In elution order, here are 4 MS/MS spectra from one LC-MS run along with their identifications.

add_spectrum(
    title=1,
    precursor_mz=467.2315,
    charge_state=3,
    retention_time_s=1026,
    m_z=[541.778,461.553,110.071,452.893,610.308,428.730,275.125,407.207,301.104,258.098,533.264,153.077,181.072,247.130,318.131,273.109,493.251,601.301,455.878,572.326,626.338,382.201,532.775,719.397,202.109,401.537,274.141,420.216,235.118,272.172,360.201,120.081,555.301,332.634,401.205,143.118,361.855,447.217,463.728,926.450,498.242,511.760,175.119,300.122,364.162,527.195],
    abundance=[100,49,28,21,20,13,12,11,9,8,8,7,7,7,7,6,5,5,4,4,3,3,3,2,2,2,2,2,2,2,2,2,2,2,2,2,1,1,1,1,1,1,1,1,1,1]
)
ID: [+43.0058]-HHPEHFSGRPR [99%]
Interpreted peaks: 175.119 (y1), 272.172 (y2), 572.326 (y5), 719.397 (y6), 360.201 (y6++), 428.730 (y7++), 493.251 (y8++), 541.778 (y9++), 610.308 (y10++), 407.207 (y10+++), 181.072 (b1), 318.131 (b2), 555.301 (y5-NH3), 420.216 (y7-NH3++), 532.775 (y9-H2O++), 533.264 (y9-NH3++), 601.301 (y10-H2O++), 300.122 (b2-H2O), 153.077 (a1), 461.553 (p-NH3+++), 235.118 (internal HP), 364.162 (internal HPE), 110.071 (H immonium), 120.081 (F immonium)

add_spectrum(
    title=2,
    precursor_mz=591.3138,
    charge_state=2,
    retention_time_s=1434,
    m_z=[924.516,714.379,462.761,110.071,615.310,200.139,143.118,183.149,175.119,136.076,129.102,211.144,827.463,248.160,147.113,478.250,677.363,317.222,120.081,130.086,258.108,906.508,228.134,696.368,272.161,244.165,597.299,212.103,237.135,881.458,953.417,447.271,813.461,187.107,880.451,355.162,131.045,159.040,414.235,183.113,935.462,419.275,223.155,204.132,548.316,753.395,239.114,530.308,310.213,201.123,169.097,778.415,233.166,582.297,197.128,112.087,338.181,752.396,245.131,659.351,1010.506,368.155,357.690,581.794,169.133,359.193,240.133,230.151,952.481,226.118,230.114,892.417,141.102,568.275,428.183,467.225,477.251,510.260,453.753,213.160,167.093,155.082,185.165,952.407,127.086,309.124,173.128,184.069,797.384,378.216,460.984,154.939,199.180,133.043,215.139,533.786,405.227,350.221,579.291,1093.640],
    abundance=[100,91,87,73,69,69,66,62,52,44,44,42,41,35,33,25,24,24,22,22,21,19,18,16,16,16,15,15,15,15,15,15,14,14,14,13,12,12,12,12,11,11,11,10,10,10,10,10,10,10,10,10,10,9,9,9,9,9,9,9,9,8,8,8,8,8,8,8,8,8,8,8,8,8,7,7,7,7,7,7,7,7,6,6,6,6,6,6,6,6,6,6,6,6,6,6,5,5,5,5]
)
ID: [+43.0058]-DVPIVHTETK [99%]
Interpreted peaks: 147.113 (y1), 248.160 (y2), 478.250 (y4), 615.310 (y5), 714.379 (y6), 357.690 (y6++), 827.463 (y7), 414.235 (y7++), 924.516 (y8), 462.761 (y8++), 159.040 (b1), 258.108 (b2), 355.162 (b3), 129.102 (y1-H2O), 130.086 (y1-NH3), 230.151 (y2-H2O), 359.193 (y3-H2O), 597.299 (y5-H2O), 696.368 (y6-H2O), 405.227 (y7-H2O++), 906.508 (y8-H2O), 453.753 (y8-H2O++), 131.045 (a1), 230.114 (a2), 169.133 (internal VP-CO), 183.149 (internal PI-CO), 185.165 (internal IV-CO), 197.128 (internal VP), 211.144 (internal PI), 213.160 (internal IV), 237.135 (internal VH), 239.114 (internal HT), 310.213 (internal VPI), 338.181 (internal VHT), 350.221 (internal IVH), 368.155 (internal HTE), 447.271 (internal PIVH), 467.225 (internal VHTE), 548.316 (internal PIVHT), 677.363 (internal PIVHTE), 110.071 (H immonium)

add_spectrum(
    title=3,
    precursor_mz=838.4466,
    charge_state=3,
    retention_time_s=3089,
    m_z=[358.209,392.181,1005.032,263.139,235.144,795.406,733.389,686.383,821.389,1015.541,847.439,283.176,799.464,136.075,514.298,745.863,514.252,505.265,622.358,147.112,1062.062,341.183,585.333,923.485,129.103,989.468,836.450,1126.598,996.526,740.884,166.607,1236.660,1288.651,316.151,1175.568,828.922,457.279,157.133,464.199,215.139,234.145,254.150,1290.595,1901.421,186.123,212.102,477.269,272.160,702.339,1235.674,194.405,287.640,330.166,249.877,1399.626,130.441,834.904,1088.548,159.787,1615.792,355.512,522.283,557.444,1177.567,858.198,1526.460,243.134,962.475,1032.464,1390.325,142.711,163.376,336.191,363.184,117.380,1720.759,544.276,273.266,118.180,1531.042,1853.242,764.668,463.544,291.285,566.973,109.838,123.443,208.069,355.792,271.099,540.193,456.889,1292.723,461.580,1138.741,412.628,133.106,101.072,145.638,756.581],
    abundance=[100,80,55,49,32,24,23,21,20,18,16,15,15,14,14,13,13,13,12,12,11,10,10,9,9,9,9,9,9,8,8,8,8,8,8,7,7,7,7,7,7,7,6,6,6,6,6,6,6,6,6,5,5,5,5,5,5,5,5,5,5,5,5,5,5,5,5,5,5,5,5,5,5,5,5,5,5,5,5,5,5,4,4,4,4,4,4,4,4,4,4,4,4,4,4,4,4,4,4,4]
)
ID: VYQ[+0.9840]IPGKPEIVDSASELTAGVPNK [99%]
Interpreted peaks: 147.112 (y1), 358.209 (y3), 457.279 (y4), 514.298 (y5), 585.333 (y6), 686.383 (y7), 799.464 (y8), 1015.541 (y10), 1005.032 (y20++), 263.139 (b2), 392.181 (b3), 505.265 (b4), 129.103 (y1-H2O), 341.183 (y3-NH3), 996.526 (y20-NH3++), 740.884 (b14-H2O++), 235.144 (a2), 477.269 (a4), 186.123 (internal GK), 212.102 (internal PN), 215.139 (internal LT), 243.134 (internal Q[+0.9840]I), 254.150 (internal GVP), 283.176 (internal PGK), 330.166 (internal SEL), 622.358 (internal PGKPEI), 136.075 (Y immonium)

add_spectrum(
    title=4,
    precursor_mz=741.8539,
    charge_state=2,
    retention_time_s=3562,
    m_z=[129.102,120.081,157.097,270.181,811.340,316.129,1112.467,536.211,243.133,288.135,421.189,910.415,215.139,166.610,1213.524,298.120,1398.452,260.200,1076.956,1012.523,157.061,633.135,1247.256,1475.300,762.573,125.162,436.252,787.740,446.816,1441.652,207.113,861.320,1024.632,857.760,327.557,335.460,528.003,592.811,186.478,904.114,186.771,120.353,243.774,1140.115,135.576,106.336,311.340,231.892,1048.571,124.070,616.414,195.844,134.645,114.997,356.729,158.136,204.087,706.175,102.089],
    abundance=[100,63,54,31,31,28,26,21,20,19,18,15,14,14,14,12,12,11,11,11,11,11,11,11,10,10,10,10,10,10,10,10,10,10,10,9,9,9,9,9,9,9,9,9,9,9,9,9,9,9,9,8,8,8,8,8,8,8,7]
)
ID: [+43.0058]-ILTSDVFQDC[+57.0215]NK [99%]
Interpreted peaks: 421.189 (y3), 536.211 (y4), 811.340 (y6), 910.415 (y7), 1112.467 (y9), 1213.524 (y10), 157.097 (b1), 270.181 (b2), 129.102 (a1), 215.139 (internal LT), 120.081 (F immonium)

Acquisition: In terms of species, the sample is from Homo sapiens. Digestion protease: trypsin. Fragmentation = HCD.